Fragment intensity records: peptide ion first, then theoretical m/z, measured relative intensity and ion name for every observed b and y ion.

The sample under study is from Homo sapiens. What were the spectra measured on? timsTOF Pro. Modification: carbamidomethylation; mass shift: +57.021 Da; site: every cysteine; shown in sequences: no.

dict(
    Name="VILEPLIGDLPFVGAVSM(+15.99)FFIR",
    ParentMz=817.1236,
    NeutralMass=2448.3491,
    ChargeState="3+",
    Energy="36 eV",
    ions=[
    (288.203,15,"y2"),
    (326.244,32,"b3"),
    (408.707,60,"y6++"),
    (455.286,56,"b4"),
    (493.760,78,"y8++"),
    (693.866,64,"y12++"),
    (729.375,27,"y5"),
    (778.507,55,"b7"),
    (816.407,100,"y6"),
    (915.476,69,"y7"),
    (950.556,7,"b9"),
    (986.513,52,"y8"),
    (998.042,69,"y18++"),
    (1043.534,62,"y9"),
    (1063.640,57,"b10"),
    (1142.603,7,"y10"),
    (1289.671,31,"y11")
]
)

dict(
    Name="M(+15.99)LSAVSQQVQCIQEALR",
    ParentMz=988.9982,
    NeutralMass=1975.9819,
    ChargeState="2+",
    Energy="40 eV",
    ions=[
    (261.127,10,"b2"),
    (288.203,41,"y2"),
    (359.240,42,"y3"),
    (419.196,29,"b4"),
    (488.283,35,"y4"),
    (518.264,84,"b5"),
    (605.296,24,"b6"),
    (616.341,14,"y5"),
    (729.425,19,"y6"),
    (733.355,5,"b7"),
    (861.413,16,"b8"),
    (889.456,25,"y7"),
    (960.482,45,"b9"),
    (1017.515,100,"y8"),
    (1088.541,18,"b10"),
    (1116.583,4,"y9"),
    (1244.642,13,"y10"),
    (1248.571,12,"b11"),
    (1361.655,28,"b12"),
    (1372.700,22,"y11"),
    (1459.732,11,"y12")
]
)

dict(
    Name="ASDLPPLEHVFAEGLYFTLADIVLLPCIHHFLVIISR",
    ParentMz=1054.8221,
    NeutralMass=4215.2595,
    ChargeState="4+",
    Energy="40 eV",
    ions=[
    (387.187,87,"b4"),
    (587.388,39,"y5"),
    (694.377,84,"b7"),
    (746.416,69,"y12++"),
    (788.904,52,"b15++"),
    (802.958,66,"y13++"),
    (870.436,70,"b16++"),
    (909.035,44,"y15++"),
    (965.577,51,"y16++"),
    (994.494,43,"b18++"),
    (1023.090,48,"y17++"),
    (1051.036,100,"b19++"),
    (1058.609,61,"y18++"),
    (1059.547,59,"b10"),
    (1115.151,42,"y19++"),
    (1165.674,80,"y20++"),
    (1200.610,52,"b22++"),
    (1411.754,46,"b26++")
]
)

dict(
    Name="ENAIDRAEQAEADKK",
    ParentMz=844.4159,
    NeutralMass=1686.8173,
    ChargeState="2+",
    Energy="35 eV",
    ions=[
    (390.235,100,"y3"),
    (461.272,88,"y4"),
    (899.422,70,"b8"),
    (1098.517,56,"b10"),
    (1227.560,43,"b11"),
    (1298.597,34,"b12"),
    (1413.624,10,"b13")
]
)

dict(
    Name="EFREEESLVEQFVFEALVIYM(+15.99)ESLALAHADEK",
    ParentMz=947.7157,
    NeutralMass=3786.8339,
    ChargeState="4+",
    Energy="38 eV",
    ions=[
    (276.155,47,"y2"),
    (454.193,29,"b7++"),
    (462.219,29,"y4"),
    (510.735,63,"b8++"),
    (560.269,3,"b9++"),
    (562.262,19,"b4"),
    (592.301,31,"y11++"),
    (599.278,52,"y5"),
    (624.791,55,"b10++"),
    (665.819,35,"y12++"),
    (670.315,34,"y6"),
    (688.820,100,"b11++"),
    (691.305,34,"b5"),
    (747.351,28,"y13++"),
    (762.354,46,"b12++"),
    (783.400,39,"y7"),
    (803.893,29,"y14++"),
    (811.888,32,"b13++"),
    (820.347,25,"b6"),
    (853.427,29,"y15++"),
    (854.437,10,"y8"),
    (885.423,21,"b14++"),
    (907.379,53,"b7"),
    (909.969,34,"y16++"),
    (945.487,20,"y17++"),
    (949.944,39,"b15++"),
    (967.521,16,"y9"),
    (985.463,40,"b16++"),
    (1010.009,23,"y18++"),
    (1020.463,88,"b8"),
    (1042.005,21,"b17++"),
    (1054.553,18,"y10"),
    (1083.543,55,"y19++"),
    (1091.539,25,"b18++"),
    (1119.532,35,"b9"),
    (1133.077,56,"y20++"),
    (1183.595,16,"y11"),
    (1206.611,22,"y21++"),
    (1248.574,18,"b10"),
    (1270.641,17,"y22++"),
    (1330.631,35,"y12"),
    (1335.162,20,"y23++"),
    (1376.633,12,"b11"),
    (1493.694,8,"y13"),
    (1622.770,8,"b13")
]
)

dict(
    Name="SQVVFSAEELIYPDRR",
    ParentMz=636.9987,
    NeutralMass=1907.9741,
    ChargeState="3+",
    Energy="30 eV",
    ions=[
    (216.098,100,"b2"),
    (315.166,52,"b3"),
    (331.220,31,"y2"),
    (414.235,53,"b4"),
    (531.291,61,"y8++"),
    (543.300,32,"y4"),
    (595.812,50,"y9++"),
    (631.330,11,"y10++"),
    (648.335,11,"b6"),
    (674.846,66,"y11++"),
    (706.363,25,"y5"),
    (748.381,93,"y12++"),
    (797.915,72,"y13++"),
    (847.449,54,"y14++"),
    (977.457,21,"b9")
]
)

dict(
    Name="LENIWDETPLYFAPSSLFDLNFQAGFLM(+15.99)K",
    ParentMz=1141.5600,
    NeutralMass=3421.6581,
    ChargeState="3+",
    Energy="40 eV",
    ions=[
    (407.232,67,"y3"),
    (611.322,8,"y5"),
    (656.340,47,"b5"),
    (682.359,59,"y6"),
    (771.367,42,"b6"),
    (900.410,35,"b7"),
    (915.958,80,"y16++"),
    (1001.457,100,"b8"),
    (1374.658,53,"b11")
]
)